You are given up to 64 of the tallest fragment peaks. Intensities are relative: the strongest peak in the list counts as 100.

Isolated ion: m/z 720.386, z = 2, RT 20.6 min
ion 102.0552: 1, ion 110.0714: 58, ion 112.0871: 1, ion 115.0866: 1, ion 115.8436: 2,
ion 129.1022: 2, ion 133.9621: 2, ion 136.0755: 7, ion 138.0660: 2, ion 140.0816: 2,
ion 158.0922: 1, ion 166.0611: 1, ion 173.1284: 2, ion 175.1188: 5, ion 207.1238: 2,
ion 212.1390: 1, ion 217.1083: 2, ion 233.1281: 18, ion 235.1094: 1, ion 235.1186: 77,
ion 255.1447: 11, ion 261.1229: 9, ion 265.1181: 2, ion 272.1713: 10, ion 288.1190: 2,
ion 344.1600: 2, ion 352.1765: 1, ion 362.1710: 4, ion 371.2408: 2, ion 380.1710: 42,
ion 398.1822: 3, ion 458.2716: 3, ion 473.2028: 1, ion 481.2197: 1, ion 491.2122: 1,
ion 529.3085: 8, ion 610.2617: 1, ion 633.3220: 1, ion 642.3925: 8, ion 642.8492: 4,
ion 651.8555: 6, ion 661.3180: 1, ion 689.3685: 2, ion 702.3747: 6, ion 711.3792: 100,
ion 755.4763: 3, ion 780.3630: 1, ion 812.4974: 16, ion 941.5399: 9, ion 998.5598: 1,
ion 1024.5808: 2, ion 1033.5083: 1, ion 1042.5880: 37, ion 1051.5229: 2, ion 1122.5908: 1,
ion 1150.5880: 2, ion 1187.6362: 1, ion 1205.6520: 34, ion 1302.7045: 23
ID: HPYTEGLLASVPR, probability 0.99
Elemental formula: C65H102N18O19 | Calculated monoisotopic mass: 1438.7569 Da | Explained intensity: 94% | Cleavages seen: 12 of 12 | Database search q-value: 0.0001 | Protein: Oligopeptide transport ATP-binding protein AppD (appD, B5Y897) | Protein positions: 258-270 | Taxon: Coprothermobacter proteolyticus | Neutral mass: 1438.757 Da | Order taken from the database: none
Interpreted peaks:
  102.06 immonium E
  110.07 immonium H
  112.09 immonium R-NH3
  136.08 immonium Y
  158.09 y1-NH3
  175.12 y1
  207.12 a2
  217.11 b2-H2O
  233.13 int. PY-CO
  235.12 b2
  255.14 y2-NH3
  261.12 int. PY
  265.12 int. YT
  272.17 y2
  288.12 int. TEG
  344.16 int. PYT-H2O
  362.17 int. PYT
  371.24 y3
  380.17 b3-H2O
  398.18 b3
  458.27 y4
  481.22 b4-H2O
  491.21 int. PYTE
  529.31 y5
  610.26 b5-H2O
  642.39 y6
  642.85 y12-H2O++
  651.86 y12++
  661.32 int. PYTEGL
  711.38 parent-H2O++
  755.48 y7
  780.36 b7-H2O
  812.50 y8
  941.54 y9
  1024.58 y10-H2O
  1042.59 y10
  1051.52 b10-H2O
  1150.59 b11-H2O
  1187.64 y11-H2O
  1205.65 y11
  1302.70 y12

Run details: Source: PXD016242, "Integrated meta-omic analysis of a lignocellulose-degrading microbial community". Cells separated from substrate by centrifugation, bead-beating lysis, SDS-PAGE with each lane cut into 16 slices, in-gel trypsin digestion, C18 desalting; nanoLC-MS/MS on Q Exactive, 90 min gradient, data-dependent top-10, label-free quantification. Experimental condition: organism: SEM1b microbial consortium (Ruminiclostridium thermocellum, Coprothermobacter proteolyticus, Methanothermobacter thermautotrophicus and others); material: cells from culture; medium: spruce cellulose medium; time: 13 h. The protease here was trypsin. Data were collected with HCD fragmentation on Q Exactive.